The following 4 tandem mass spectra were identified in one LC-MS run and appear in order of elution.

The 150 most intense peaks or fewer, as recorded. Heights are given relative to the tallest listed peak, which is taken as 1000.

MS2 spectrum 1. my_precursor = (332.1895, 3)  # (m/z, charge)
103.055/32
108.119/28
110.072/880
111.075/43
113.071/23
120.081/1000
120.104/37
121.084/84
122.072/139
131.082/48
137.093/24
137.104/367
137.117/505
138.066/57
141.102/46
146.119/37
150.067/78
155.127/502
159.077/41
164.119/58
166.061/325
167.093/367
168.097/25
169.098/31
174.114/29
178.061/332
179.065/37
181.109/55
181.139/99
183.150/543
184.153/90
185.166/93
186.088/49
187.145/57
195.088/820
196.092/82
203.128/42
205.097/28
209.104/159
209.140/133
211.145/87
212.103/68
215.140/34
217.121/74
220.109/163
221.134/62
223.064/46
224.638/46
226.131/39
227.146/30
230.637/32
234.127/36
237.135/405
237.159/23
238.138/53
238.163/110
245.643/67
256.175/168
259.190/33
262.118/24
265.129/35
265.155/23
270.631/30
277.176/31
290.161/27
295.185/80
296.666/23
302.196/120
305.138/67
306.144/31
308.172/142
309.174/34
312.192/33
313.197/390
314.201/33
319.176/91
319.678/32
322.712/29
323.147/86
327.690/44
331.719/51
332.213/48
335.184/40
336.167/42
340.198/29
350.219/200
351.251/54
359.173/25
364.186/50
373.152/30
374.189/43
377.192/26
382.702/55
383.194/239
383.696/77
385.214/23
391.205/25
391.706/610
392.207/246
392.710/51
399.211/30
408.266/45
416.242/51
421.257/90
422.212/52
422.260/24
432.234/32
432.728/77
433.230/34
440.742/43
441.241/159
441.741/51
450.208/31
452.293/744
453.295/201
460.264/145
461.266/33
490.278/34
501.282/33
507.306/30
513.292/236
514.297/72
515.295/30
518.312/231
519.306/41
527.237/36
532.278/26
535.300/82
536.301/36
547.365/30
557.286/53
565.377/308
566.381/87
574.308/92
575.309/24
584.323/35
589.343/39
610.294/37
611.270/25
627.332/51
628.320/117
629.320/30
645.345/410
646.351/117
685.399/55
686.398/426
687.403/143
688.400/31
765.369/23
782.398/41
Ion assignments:
- y1 +K(+8), 155.127
- y2 +T, 256.175
- y3 +G, 313.197
- y4 +F, 460.264
- y4^2, 230.637
- y5 +N, 574.308
- y6 +A, 645.345
- y7 +H, 782.398
- y7^2, 391.706
- y8^2 +V, 441.241
- b3 +LVH, 350.219
- b4 +A, 421.257
- b5 +N, 535.300
- y1-H2O, 137.117
- y2-H2O, 238.163
- y3-H2O, 295.185
- y5-NH3, 557.286
- y6-H2O, 627.332
- y6-NH3, 628.320
- y7-H2O^2, 382.702
- y7-NH3^2, 383.194
- y8-H2O^2, 432.234
- y8-NH3^2, 432.728
- a2, 185.166
- a5, 507.306
- int FGT, 306.144
- int VHA, 308.172
- int HAN, 323.147
- int VHAN, 422.212
- imm H, 110.072
- imm F, 120.081
- imm H M+1, 111.075
- imm F M+1, 121.084
- int VHA M+1, 309.174
- y3 M+1, 314.201
- y7-NH3^2 M+1, 383.696
- y7^2 M+1, 392.207
- y7^2 M+2, 392.710
- b4 M+1, 422.260
- y8-NH3^2 M+1, 433.230
- y8^2 M+1, 441.741
- y4 M+1, 461.266
- b5 M+1, 536.301
- y5 M+1, 575.309
- y6-NH3 M+1, 629.320
- y6 M+1, 646.351
Suggested sequence: LVHANFGTK(+8) (0.99)
Elemental formula: C39[13C]6H71N11[15N]2O12
Taxon: Homo sapiens
Observed mass: 993.547 Da
Residues whose order the peaks leave open: none

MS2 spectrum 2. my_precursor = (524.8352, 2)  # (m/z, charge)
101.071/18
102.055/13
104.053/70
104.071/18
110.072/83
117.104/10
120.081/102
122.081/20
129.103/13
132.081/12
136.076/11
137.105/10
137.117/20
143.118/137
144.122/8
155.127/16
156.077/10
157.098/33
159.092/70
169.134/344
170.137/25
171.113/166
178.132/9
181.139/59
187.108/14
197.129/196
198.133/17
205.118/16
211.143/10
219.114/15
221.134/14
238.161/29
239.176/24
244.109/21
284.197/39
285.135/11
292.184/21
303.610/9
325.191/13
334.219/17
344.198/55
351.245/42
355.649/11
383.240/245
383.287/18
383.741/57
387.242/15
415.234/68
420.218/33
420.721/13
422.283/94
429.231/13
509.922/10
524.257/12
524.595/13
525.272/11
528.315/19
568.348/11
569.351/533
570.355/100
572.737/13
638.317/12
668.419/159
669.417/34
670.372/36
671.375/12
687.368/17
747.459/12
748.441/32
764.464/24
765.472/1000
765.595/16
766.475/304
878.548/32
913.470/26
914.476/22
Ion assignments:
- y1 +R(+6), 181.139
- y2 +G, 238.161
- y3 +L, 351.245
- y4 +A, 422.283
- y5 +F, 569.351
- y6 +V, 668.419
- y7 +P, 765.472
- y7^2, 383.240
- y8 +I, 878.548
- b2 +GL, 171.113
- b3 +I, 284.197
- y2-NH3, 221.134
- y3-NH3, 334.219
- y7-NH3, 748.441
- a2, 143.118
- int PV-CO, 169.134
- int PV, 197.129
- int IP, 211.143
- int FA, 219.114
- int PVF, 344.198
- int PVFA, 415.234
- int PVFAL, 528.315
- imm F, 120.081
- a2 M+1, 144.122
- int PV-CO M+1, 170.137
- int PV M+1, 198.133
- y7^2 M+1, 383.741
- y5 M+1, 570.355
- y6 M+1, 669.417
- y7 M+1, 766.475
Suggested sequence: GLIPVFALGR(+6) (0.99)
Elemental formula: C44[13C]6H83N13O11
Taxon: Homo sapiens
Observed mass: 1047.656 Da
Residues whose order the peaks leave open: G1-L2

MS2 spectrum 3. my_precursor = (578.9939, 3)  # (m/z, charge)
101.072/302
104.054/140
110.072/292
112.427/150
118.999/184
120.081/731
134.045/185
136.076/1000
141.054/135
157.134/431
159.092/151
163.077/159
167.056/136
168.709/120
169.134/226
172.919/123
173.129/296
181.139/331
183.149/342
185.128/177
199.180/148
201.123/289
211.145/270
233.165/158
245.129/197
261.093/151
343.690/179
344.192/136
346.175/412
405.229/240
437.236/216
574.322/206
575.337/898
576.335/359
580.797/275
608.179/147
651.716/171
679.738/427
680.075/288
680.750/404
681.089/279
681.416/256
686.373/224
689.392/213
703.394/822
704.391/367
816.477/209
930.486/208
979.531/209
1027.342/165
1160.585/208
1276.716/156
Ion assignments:
- y1 +R(+6), 181.139
- y3 +SH, 405.229
- y5 +GL, 575.337
- y6 +Q, 703.394
- y7 +I, 816.477
- y8 +Y, 979.531
- y11 +PLS, 1276.716
- y12^2 +T, 689.392
- b2 +LP, 211.145
- y6-NH3, 686.373
- y6-NH3^2, 343.690
- a2, 183.149
- int LS-CO, 173.129
- int LS, 201.123
- int PF, 245.129
- int PFT, 346.175
- int PLSYI, 574.322
- imm Q, 101.072
- imm H, 110.072
- imm F, 120.081
- imm Y, 136.076
- y6-NH3^2 M+1, 344.192
- y5 M+1, 576.335
Suggested sequence: LPFTPLSYIQGLSHR(+6) (0.99)
Elemental formula: C75[13C]6H125N21O21
Taxon: Homo sapiens
Observed mass: 1733.960 Da
Residues whose order the peaks leave open: L1-P2, P5-S7, G11-L12, S13-H14

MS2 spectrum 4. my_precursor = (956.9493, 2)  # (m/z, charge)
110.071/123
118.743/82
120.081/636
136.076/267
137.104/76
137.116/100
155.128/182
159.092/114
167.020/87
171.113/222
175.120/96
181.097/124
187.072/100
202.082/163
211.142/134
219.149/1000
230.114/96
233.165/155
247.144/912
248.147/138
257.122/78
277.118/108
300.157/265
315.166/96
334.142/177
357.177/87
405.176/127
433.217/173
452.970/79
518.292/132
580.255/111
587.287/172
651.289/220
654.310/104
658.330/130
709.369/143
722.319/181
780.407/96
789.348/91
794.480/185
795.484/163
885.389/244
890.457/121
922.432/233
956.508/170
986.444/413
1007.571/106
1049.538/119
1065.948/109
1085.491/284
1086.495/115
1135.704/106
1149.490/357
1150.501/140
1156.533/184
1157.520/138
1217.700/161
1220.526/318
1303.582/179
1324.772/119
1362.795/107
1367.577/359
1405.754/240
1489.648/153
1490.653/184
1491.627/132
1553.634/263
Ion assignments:
- y1 +K(+8), 155.128
- y3 +YD, 433.217
- y4 +M(ox), 580.255
- y5 +A, 651.289
- y6 +A, 722.319
- y7 +Y, 885.389
- y8 +T, 986.444
- y9 +Y, 1149.490
- y10 +A, 1220.526
- b2 +VF, 247.144
- y1-H2O, 137.116
- y5-CH4SO, 587.287
- y6-CH4SO, 658.330
- y8-CH4SO, 922.432
- y10-CH4SO, 1156.533
- a2, 219.149
- int IG, 171.113
- int GE, 187.072
- int EF, 277.118
- int IGE, 300.157
- int GEF, 334.142
- int GEFA, 405.176
- imm F, 120.081
- imm Y, 136.076
- b2 M+1, 248.147
- y9 M+1, 1150.501
Suggested sequence: VFIGEFAYTYAAM(ox)YDK(+8) (0.99)
Elemental formula: C85[13C]6H125N15[15N]2O26S
Taxon: Homo sapiens
Observed mass: 1911.884 Da
Residues whose order the peaks leave open: V1-F2, I3-F6, Y14-D15

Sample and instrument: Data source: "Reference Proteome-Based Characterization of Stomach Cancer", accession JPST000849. Sample organism: Homo sapiens. Sample conditions: strain: SNU-1; material: cells; health: stomach cancer; fraction: fraction 7. Digestion: trypsin. Acquisition: HCD on Q Exactive.